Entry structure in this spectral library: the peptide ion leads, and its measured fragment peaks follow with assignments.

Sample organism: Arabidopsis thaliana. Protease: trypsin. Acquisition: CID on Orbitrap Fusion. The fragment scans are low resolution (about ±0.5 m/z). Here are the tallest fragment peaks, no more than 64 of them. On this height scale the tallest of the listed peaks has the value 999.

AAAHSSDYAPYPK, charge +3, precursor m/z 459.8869
- 220.99 : 131
- 244.12 : 104 y(2)
- 250.03 : 94
- 252.66 : 149
- 253.06 : 89
- 296.10 : 60
- 337.70 : 72
- 345.07 : 69
- 345.96 : 209
- 351.87 : 207
- 369.06 : 125
- 369.65 : 75 y(6)++
- 370.18 : 190
- 377.48 : 161
- 377.96 : 180
- 378.44 : 119
- 388.08 : 120
- 388.81 : 57
- 396.21 : 255
- 402.01 : 141
- 402.45 : 92 b(8)++
- 403.00 : 65
- 407.22 : 113 y(3)
- 423.67 : 133
- 424.15 : 272
- 424.92 : 649
- 425.50 : 143
- 426.37 : 84
- 427.19 : 95 y(7)++
- 428.46 : 76
- 429.22 : 113
- 434.22 : 68
- 437.65 : 855 b(9)++
- 438.23 : 409 b(5)
- 438.68 : 161
- 440.23 : 63
- 440.68 : 269
- 441.12 : 323
- 442.10 : 999
- 443.12 : 314
- 449.14 : 85
- 450.11 : 96
- 450.66 : 164
- 451.24 : 891
- 451.75 : 712
- 452.32 : 215
- 453.65 : 105
- 454.61 : 57
- 504.27 : 897 y(4)
- 505.21 : 235 y(4) M+1
- 521.45 : 88
- 521.81 : 97
- 566.75 : 163
- 567.56 : 78
- 575.36 : 94 y(5)
- 581.35 : 178
- 618.34 : 121 y(11)++
- 618.77 : 96
- 640.33 : 122 b(7)
- 694.42 : 154
- 791.47 : 317
- 803.46 : 129 b(8)
- 804.33 : 61 b(8) M+1
- 874.40 : 98 b(9)
Certainty: secure